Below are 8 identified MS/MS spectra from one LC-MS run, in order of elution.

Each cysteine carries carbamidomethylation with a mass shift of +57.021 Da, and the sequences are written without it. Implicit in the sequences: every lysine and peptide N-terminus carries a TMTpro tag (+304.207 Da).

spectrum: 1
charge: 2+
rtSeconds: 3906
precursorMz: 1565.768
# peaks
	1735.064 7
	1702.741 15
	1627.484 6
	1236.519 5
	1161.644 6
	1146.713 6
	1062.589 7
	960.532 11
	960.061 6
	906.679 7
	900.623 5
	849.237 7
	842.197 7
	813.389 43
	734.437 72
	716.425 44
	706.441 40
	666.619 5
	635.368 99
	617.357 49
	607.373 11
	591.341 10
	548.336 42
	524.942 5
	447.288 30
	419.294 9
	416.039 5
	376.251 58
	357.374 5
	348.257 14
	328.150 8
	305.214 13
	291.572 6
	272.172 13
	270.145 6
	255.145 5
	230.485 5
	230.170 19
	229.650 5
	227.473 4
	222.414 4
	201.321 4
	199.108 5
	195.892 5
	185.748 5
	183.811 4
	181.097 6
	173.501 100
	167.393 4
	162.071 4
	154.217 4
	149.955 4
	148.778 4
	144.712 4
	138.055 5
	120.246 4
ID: AATSVPETPTAVPAASSSSWDSYYQPR - 90%
Explained peaks:
* 181.097 = internal TP-H2O
* 199.108 = internal TP
* 255.145 = y2-NH3
* 270.145 = internal PTA
* 272.172 = y2
* 305.214 = cleaved tag
* 328.150 = internal PET
* 348.257 = a1
* 376.251 = b1
* 419.294 = a2
* 447.288 = b2
* 548.336 = b3
* 607.373 = a4
* 617.357 = b4-H2O
* 635.368 = b4
* 706.441 = a5
* 716.425 = b5-H2O
* 734.437 = b5
* 813.389 = y6
* 960.532 = b7

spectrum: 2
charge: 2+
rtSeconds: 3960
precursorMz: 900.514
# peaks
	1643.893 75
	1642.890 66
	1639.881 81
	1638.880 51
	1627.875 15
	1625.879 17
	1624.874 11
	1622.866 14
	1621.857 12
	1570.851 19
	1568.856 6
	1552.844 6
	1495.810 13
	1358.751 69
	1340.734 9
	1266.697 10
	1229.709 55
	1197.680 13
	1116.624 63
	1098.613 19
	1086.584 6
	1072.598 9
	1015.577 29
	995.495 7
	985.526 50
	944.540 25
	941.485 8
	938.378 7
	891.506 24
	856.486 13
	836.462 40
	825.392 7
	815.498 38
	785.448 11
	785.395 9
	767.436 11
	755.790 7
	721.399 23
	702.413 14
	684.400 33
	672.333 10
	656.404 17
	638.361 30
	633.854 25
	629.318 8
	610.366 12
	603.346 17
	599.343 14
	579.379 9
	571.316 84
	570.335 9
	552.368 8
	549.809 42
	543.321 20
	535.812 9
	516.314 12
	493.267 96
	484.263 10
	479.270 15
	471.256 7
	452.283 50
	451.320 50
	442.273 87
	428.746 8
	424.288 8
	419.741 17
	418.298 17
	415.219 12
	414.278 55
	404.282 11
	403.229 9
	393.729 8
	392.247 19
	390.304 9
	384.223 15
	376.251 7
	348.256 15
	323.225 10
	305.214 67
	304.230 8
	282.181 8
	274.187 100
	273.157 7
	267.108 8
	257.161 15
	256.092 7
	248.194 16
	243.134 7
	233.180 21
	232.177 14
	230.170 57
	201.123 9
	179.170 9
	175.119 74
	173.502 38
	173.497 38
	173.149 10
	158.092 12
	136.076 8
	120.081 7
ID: HEITAEIVSLEVR - 99%
Organism: Rattus norvegicus
Explained peaks:
* 158.092 = y1-NH3
* 175.119 = y1
* 201.123 = internal SL
* 243.134 = internal EI
* 257.161 = y2-NH3
* 274.187 = y2
* 305.214 = cleaved tag
* 403.229 = y3
* 414.278 = a1
* 415.219 = internal EITA
* 442.273 = b1
* 484.263 = b6-H2O^2
* 493.267 = b6^2
* 516.314 = y4
* 543.321 = a2
* 549.809 = b7^2
* 571.316 = b2
* 599.343 = b8^2
* 603.346 = y5
* 633.854 = b9-H2O^2
* 656.404 = a3
* 684.400 = b3
* 702.413 = y6
* 767.436 = b4-H2O
* 785.448 = b4
* 815.498 = y7
* 856.486 = b5
* 891.506 = parent-H2O^2
* 944.540 = y8
* 985.526 = b6
* 1015.577 = y9
* 1098.613 = b7
* 1116.624 = y10
* 1197.680 = b8
* 1229.709 = y11
* 1266.697 = b9-H2O
* 1340.734 = y12-H2O
* 1358.751 = y12

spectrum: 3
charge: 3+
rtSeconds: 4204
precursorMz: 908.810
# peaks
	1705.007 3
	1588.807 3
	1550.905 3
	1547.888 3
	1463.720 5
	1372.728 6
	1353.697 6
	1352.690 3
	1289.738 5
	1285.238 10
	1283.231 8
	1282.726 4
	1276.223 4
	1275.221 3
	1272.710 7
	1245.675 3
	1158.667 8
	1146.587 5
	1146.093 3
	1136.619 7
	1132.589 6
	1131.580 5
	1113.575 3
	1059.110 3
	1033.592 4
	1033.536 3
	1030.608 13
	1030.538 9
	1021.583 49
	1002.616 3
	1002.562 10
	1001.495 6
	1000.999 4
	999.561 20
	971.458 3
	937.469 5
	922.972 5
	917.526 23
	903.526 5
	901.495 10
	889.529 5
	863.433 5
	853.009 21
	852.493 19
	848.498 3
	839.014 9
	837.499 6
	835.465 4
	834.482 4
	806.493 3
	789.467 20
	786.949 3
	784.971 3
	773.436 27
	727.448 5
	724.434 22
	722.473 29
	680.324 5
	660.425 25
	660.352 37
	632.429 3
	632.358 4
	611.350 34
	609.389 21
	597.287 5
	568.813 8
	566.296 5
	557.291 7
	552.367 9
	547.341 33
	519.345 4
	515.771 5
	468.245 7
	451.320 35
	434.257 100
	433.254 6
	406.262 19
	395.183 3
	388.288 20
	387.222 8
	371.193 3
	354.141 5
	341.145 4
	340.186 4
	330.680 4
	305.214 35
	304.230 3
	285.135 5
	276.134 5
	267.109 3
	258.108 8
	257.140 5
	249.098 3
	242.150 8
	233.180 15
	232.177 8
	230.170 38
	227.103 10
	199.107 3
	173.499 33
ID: EPEIQETLQSEHFQLCK - 99%
Organism: Rattus norvegicus
Explained peaks:
* 305.214 = cleaved tag
* 340.186 = internal PEI
* 354.141 = internal SEH
* 371.193 = internal EIQ
* 406.262 = a1
* 434.257 = b1
* 451.320 = y1
* 468.245 = internal PEIQ
* 568.813 = y6^2
* 597.287 = internal PEIQE
* 611.350 = y2
* 632.358 = a3
* 660.352 = b3
* 724.434 = y3
* 773.436 = b4
* 834.482 = y4-H2O
* 835.465 = y4-NH3
* 852.493 = y4
* 863.433 = b12^2
* 901.495 = b5
* 999.561 = y5
* 1000.999 = b14^2
* 1001.495 = b14^2 13C
* 1030.538 = b6
* 1113.575 = b7-H2O
* 1131.580 = b7
* 1132.589 = b7 13C
* 1136.619 = y6
* 1146.093 = y16^2
* 1146.587 = y16^2 13C
* 1352.690 = y8
* 1372.728 = b9
* 1463.720 = y9-NH3
* 1588.807 = b11

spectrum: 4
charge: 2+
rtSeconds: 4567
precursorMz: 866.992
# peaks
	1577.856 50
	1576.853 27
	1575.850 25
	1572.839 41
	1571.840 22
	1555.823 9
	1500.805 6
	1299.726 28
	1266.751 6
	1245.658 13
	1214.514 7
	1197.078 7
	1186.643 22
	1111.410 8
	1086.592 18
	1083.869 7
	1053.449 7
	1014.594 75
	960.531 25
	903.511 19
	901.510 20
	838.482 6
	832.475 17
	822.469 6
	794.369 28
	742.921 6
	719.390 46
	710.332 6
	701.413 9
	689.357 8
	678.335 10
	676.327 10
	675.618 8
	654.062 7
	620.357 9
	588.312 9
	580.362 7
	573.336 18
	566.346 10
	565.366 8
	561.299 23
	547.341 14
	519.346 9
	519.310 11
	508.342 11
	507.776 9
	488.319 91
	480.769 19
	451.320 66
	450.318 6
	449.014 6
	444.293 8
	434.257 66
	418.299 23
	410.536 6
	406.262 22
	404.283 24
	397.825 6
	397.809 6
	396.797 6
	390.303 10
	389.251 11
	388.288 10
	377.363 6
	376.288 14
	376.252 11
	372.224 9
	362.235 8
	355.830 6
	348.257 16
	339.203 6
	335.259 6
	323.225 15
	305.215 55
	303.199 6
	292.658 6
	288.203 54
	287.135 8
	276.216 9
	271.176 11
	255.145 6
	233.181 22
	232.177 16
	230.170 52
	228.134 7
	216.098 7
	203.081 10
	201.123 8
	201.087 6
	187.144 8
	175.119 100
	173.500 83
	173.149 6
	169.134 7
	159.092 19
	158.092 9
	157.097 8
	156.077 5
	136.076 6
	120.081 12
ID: EIGDIAGVADVTIR - 99%
Organism: Rattus norvegicus
Explained peaks:
* 158.092 = y1-NH3
* 175.119 = y1
* 228.134 = internal AGV
* 271.176 = y2-NH3
* 288.203 = y2
* 305.215 = cleaved tag
* 372.224 = y3-NH3
* 389.251 = y3
* 406.262 = a1
* 434.257 = b1
* 488.319 = y4
* 519.346 = a2
* 547.341 = b2
* 719.390 = b4
* 832.475 = b5
* 901.510 = y9
* 903.511 = b6
* 960.531 = b7
* 1014.594 = y10
* 1186.643 = y12
* 1245.658 = b10
* 1299.726 = y13

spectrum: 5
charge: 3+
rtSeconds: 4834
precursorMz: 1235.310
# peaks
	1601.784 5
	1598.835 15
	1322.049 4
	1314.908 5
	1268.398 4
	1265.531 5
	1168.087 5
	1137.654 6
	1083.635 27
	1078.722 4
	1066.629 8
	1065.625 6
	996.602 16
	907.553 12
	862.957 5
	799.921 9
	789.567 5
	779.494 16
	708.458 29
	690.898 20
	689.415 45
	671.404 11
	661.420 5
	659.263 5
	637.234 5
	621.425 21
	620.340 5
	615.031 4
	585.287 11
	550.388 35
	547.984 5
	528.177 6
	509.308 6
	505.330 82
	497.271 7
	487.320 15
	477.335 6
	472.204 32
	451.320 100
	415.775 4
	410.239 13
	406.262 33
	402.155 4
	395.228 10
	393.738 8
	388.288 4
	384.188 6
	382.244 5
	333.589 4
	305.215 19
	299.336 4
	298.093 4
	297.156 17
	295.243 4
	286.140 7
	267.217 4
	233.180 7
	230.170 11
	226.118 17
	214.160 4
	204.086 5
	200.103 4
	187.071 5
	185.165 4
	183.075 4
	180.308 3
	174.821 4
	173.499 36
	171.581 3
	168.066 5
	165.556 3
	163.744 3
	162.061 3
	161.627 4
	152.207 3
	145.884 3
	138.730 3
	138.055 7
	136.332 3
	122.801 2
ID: TVPSPPISPQALVEGENDEQSSTEQASAVK - 90%
Explained peaks:
* 187.071 = internal EG
* 200.103 = internal QA
* 226.118 = internal PQ
* 286.140 = internal VEG
* 297.156 = internal PQA
* 305.215 = cleaved tag
* 384.188 = internal SPQA
* 395.228 = internal SPPI
* 406.262 = b1
* 410.239 = internal PQAL
* 451.320 = y1
* 477.335 = a2
* 487.320 = b2-H2O
* 505.330 = b2
* 509.308 = internal PQALV
* 550.388 = y2
* 620.340 = internal PPISPQ
* 621.425 = y3
* 661.420 = a4
* 671.404 = b4-H2O
* 689.415 = b4
* 708.458 = y4
* 779.494 = y5
* 907.553 = y6
* 996.602 = b7
* 1065.625 = b8-H2O
* 1066.629 = b8-H2O 13C
* 1083.635 = b8

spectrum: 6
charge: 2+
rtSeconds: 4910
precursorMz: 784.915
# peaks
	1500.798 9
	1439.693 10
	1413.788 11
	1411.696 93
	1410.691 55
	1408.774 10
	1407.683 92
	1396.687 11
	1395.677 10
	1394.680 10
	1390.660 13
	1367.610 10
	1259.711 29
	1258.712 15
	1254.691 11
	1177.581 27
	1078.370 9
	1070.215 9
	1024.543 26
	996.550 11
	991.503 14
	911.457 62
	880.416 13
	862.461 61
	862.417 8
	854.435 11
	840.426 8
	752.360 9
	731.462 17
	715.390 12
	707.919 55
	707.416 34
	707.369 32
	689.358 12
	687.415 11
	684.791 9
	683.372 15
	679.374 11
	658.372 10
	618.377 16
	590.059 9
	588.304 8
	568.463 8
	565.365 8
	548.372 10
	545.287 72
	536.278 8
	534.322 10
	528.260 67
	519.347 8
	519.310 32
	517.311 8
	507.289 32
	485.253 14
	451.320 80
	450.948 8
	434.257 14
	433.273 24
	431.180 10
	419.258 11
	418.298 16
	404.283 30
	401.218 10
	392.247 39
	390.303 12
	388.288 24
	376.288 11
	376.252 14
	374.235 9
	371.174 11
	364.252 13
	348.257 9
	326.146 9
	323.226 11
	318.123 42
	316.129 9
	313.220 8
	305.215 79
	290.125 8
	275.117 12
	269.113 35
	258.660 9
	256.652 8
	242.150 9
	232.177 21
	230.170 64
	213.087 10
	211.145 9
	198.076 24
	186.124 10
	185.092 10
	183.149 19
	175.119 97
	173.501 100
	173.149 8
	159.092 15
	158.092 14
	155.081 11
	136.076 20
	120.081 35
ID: SWEFGIPLCR - 99%
Organism: Rattus norvegicus
Explained peaks:
* 120.081 = imm(F)
* 158.092 = y1-NH3
* 159.092 = imm(W)
* 175.119 = y1
* 305.215 = cleaved tag
* 318.123 = y2-NH3
* 364.252 = a1
* 371.174 = internal PLC
* 392.247 = b1
* 528.260 = y4-NH3
* 545.287 = y4
* 658.372 = y5
* 679.374 = a3
* 689.358 = b3-H2O
* 707.369 = b3
* 715.390 = y6
* 854.435 = b4
* 862.461 = y7
* 911.457 = b5
* 991.503 = y8
* 996.550 = a6
* 1024.543 = b6
* 1177.581 = y9

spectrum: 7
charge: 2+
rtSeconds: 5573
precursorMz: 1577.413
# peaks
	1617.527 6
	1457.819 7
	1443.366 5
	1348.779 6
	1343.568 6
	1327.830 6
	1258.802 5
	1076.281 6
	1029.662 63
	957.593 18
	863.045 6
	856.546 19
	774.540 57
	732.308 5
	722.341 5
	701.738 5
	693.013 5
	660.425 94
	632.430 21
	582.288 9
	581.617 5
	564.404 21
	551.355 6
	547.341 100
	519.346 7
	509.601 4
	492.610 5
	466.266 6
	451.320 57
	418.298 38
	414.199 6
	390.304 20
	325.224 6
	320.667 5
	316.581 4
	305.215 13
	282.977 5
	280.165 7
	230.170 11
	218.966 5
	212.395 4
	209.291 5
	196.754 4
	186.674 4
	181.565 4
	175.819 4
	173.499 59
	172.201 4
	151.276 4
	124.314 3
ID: IEIPVTPTSQSVPSSPSIPGTPILK - 90%
Organism: Rattus norvegicus
Explained peaks:
* 305.215 = cleaved tag
* 390.304 = a1
* 414.199 = internal PTSQ
* 418.298 = b1
* 451.320 = y1
* 466.266 = internal PGTPI
* 519.346 = a2
* 547.341 = b2
* 564.404 = y2
* 632.430 = a3
* 660.425 = b3
* 774.540 = y4
* 856.546 = b5
* 957.593 = b6
* 1029.662 = y7
* 1457.819 = b11

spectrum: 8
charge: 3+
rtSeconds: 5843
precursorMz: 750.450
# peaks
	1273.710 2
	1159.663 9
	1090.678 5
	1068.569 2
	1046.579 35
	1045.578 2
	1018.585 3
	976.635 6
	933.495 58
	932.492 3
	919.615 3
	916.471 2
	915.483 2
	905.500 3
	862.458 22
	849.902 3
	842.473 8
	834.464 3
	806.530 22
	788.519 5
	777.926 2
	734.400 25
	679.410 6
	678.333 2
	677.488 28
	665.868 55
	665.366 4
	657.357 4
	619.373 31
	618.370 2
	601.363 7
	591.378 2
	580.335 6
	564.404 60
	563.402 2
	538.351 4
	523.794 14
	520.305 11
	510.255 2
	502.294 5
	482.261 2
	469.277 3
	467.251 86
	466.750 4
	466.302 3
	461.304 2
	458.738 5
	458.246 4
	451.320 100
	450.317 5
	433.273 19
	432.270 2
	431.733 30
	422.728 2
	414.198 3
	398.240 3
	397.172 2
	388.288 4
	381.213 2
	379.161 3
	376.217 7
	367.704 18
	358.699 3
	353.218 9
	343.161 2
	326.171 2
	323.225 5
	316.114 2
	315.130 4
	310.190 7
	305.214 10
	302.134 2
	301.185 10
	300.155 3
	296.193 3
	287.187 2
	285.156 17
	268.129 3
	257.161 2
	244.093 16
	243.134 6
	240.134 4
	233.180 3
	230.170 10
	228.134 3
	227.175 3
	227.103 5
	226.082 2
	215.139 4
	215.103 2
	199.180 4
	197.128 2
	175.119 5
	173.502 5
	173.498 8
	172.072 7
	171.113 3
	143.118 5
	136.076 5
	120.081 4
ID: QSVDQALLNGLELLK - 99%
Explained peaks:
* 143.118 = internal GL-CO
* 171.113 = internal GL
* 172.072 = internal NG
* 199.180 = internal LL-CO
* 215.103 = internal VD
* 215.139 = internal LE-CO
* 227.175 = internal LL
* 228.134 = internal LN
* 243.134 = internal LE
* 244.093 = internal DQ
* 285.156 = internal LNG
* 300.155 = internal GLE
* 302.134 = internal SVD
* 305.214 = cleaved tag
* 315.130 = internal DQA
* 343.161 = internal VDQ
* 398.240 = internal LLNG
* 414.198 = internal VDQA
* 433.273 = b1
* 451.320 = y1
* 502.294 = b2-H2O
* 520.305 = b2
* 564.404 = y2
* 591.378 = a3
* 601.363 = b3-H2O
* 619.373 = b3
* 677.488 = y3
* 734.400 = b4
* 788.519 = y4-H2O
* 806.530 = y4
* 834.464 = a5
* 862.458 = b5
* 905.500 = a6
* 915.483 = b6-H2O
* 916.471 = b6-NH3
* 919.615 = y5
* 933.495 = b6
* 976.635 = y6
* 1018.585 = a7
* 1046.579 = b7
* 1090.678 = y7
* 1159.663 = b8
* 1273.710 = b9

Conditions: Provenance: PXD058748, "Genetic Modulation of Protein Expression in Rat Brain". Taxon: Rattus norvegicus. The sample: material: whole brain. The proteins underwent trypsin digestion. Acquired on Orbitrap Fusion with HCD.